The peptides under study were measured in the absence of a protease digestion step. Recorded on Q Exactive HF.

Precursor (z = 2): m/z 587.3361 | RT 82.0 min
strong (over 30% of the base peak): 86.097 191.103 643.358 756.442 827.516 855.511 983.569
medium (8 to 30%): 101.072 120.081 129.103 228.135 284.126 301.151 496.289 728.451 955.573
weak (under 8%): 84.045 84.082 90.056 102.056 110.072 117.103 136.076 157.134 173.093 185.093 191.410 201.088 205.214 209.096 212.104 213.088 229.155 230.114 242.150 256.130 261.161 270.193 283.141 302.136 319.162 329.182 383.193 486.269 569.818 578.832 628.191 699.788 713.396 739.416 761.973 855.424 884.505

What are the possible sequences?
1) RLPEFIVQTA: near certain, 99%

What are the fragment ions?
756.442 b6, 855.511 b7, 983.569 b8, 643.358 b5, 86.097 immonium L/I, 191.103 y2, 827.516 a7, 728.451 a6, 955.573 a8, 301.151 y3-H2O, 228.135 internal VQ, 120.081 immonium F, 101.072 immonium Q, 496.289 b4, 84.045 immonium E-H2O, 173.093 y2-H2O, 230.114 internal QT, 90.056 y1, 302.136 y3-NH3, 319.162 y3, 212.104 internal QT-H2O, 739.416 b6-NH3, 270.193 b2, 329.182 internal VQT, 102.056 immonium E, 261.161 internal FI

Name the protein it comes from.
Protein LDOC1 (LDOC1, O95751), residues 63 to 72.